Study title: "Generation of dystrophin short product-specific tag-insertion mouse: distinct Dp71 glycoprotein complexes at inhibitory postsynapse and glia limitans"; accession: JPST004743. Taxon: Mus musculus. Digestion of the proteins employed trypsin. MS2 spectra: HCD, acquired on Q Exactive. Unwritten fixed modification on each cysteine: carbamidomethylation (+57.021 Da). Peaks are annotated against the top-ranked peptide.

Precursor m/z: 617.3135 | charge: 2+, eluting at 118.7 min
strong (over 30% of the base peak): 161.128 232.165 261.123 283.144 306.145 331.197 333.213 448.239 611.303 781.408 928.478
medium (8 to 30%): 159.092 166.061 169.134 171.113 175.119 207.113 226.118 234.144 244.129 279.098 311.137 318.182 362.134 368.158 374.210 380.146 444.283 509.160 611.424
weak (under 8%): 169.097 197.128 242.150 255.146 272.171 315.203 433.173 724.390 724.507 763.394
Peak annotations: none
ID: not identified
Precursor neutral mass: 1232.612 Da